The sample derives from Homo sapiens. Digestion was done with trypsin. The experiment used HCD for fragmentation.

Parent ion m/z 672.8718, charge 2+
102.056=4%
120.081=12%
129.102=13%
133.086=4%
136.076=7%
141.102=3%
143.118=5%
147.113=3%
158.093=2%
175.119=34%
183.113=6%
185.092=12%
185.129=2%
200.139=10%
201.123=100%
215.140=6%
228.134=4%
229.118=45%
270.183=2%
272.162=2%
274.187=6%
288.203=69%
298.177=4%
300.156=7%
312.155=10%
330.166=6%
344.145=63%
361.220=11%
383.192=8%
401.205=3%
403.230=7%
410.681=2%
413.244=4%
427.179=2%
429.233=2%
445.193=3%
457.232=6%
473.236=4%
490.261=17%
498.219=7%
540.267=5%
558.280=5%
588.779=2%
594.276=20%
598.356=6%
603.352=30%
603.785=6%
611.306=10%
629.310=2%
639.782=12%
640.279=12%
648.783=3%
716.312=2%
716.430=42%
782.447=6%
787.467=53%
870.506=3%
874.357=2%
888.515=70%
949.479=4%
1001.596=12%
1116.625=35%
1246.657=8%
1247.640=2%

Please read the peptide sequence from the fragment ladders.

A neutral mass of 1343.729 Da follows from the precursor at m/z 672.8718 with charge 2+.

y series, read from the C-terminus, beginning at water plus a proton (19.018):
y1 175.119: +156.101 = R
y2 288.203: +113.084 = L/I
y3 403.230: +115.027 = D
y4 490.261: +87.031 = S
y5 603.352: +113.091 = L/I
y6 716.430: +113.078 = L/I
y7 787.467: +71.037 = A
y8 888.515: +101.048 = T
y9 1001.596: +113.081 = L/I
y10 1116.625: +115.029 = D
Final y -> MH+: 228.11 = a gap that could be D + L/I, or E + V, or M + P

Reading the b ions from the N-terminus, with a proton (1.007) as the start:
b2 229.118: +228.111 = a gap that could be D + L/I, or E + V, or M + P
b3 344.145: +115.027 = D
b4 457.232: +113.087 = L/I
b5 558.280: +101.048 = T
b6 629.310: +71.030 = A

Sequence with mass gaps: [gap 228.111]DLTALLSDLR. Each L may be isoleucine.

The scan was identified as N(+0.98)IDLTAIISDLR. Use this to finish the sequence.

N(+0.98)I weighs 228.111, for the gap of 228.111.
Total: 1343.730 Da calculated, 1343.729 Da from the precursor.

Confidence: 0.99
Marked peaks: 175.119 is y1 +R, 288.203 is y2 +L, 403.230 is y3 +D, 490.261 is y4 +S, 603.352 is y5 +I, 716.430 is y6 +I, 787.467 is y7 +A, 888.515 is y8 +T, 1001.596 is y9 +L, 1116.625 is y10 +D, 229.118 is b2 +N(+0.98)I, 344.145 is b3 +D, 457.232 is b4 +L, 558.280 is b5 +T, 629.310 is b6 +A, 158.093 is y1-17, 473.236 is y4-17, 870.506 is y8-18, 540.267 is b5-18, 611.306 is b6-18, 201.123 is a2, 429.233 is a4, 185.129 is int(AI), 215.140 is int(LT), 312.155 is int(DLT-18), 330.166 is int(DLT), 401.205 is int(DLTA)